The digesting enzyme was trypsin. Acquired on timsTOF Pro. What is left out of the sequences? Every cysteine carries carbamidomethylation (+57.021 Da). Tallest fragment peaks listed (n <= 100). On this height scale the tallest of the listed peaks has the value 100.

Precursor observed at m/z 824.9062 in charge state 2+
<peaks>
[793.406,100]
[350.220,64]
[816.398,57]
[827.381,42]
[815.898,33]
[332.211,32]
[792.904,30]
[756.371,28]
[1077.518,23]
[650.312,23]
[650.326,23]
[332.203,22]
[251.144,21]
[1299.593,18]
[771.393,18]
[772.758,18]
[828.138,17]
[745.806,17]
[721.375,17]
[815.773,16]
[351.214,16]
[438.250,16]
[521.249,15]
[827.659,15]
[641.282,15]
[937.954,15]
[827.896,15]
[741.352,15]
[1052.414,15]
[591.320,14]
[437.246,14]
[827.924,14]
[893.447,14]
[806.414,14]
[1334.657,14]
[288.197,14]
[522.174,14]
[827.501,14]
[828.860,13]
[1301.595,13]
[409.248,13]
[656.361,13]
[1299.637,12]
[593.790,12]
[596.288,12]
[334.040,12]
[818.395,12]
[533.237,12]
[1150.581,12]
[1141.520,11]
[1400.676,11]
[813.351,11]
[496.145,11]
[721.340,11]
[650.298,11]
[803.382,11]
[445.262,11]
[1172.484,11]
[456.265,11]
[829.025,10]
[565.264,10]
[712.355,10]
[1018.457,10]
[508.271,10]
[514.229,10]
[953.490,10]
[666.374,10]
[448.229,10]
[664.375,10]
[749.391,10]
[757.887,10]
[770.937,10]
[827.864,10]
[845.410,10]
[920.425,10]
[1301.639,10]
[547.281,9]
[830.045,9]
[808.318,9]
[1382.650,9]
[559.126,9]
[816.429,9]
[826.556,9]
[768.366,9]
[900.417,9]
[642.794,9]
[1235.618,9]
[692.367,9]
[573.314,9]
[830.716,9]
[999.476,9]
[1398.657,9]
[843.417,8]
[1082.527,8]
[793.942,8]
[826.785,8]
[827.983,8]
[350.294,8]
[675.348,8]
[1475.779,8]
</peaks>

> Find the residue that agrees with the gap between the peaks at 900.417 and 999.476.
Here the gap is 99.059, a match for valine (V) with its residue mass of 99.068.

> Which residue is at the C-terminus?
Residue: arginine (R).

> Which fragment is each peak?
y2+	288.197
y3+	448.229
y5+	650.326
y6+	749.391
y7+	806.414
y8+	893.447
y10+	1141.520
y12+	1299.593
y12++	650.312
y13+	1398.657
b2+	251.144
b3+	350.220
b4+	437.246
b7+	756.371
b9+	900.417
b10+	999.476
y12-H2O++	641.282
y13-CH4SO+	1334.657
b3-H2O+	332.211
b6-H2O+	591.320
b7-CH4SO+	692.367
b11-H2O+	1082.527
precursor-CH4SO++	792.904
precursor-H2O++	815.898
precursor-NH3++	816.398

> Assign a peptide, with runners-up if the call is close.
HLVSATM[+15.9949]SGVTTCLR
Conf.: 99%

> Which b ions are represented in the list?
b2, b3, b4, b7, b9 and b10.

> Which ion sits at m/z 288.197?
m/z 288.197 = y2+; the last 2 residues (LR), charge 1+.

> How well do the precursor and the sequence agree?
The mass error is -5.7 ppm, as the calculated m/z is 824.9109.

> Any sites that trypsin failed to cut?
Count: 0.